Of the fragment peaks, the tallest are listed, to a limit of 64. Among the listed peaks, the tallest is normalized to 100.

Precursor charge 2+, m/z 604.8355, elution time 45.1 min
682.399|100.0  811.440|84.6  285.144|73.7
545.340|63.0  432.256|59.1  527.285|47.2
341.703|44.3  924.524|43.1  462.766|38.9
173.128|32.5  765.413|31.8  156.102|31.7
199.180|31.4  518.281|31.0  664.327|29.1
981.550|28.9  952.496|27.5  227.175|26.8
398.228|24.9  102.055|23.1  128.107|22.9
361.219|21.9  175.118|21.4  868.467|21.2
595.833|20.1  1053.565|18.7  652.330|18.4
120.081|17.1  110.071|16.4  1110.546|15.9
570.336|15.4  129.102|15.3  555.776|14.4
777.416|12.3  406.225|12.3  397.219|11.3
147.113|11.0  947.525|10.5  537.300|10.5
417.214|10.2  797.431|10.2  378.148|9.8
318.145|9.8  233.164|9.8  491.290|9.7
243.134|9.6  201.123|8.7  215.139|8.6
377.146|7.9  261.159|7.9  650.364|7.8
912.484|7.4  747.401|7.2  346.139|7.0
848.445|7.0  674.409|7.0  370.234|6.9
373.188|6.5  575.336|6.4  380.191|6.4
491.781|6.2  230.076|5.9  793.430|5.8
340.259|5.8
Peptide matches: {"(+42.01)-LELEHLASVR": 0.90}
Molecular formula: C53H89N15O17; Monoisotopic mass: 1207.6561 Da; Matched intensity: 62%; Bond coverage: 8 of 9; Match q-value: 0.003; Residues whose order the peaks leave open: S8-V9
What each peak is:
102.055 immonium E
110.071 immonium H
128.107 a1
156.102 b1
175.118 y1
215.139 internal-EL-CO
243.134 internal-EL
285.144 b2
341.703 y6++
361.219 y3
370.234 a3
380.191 internal-LEH
397.219 y7-H2O++
398.228 b3
406.225 y7++
432.256 y4
462.766 y8++
518.281 y9-H2O++
545.340 y5
595.833 precursor-H2O++
664.327 b5
682.399 y6
777.416 b6
793.430 y7-H2O
811.440 y7
848.445 b7
924.524 y8
1053.565 y9

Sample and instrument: Instrument = Orbitrap Fusion ETD; fragmentation = HCD. Material: synthetic peptides.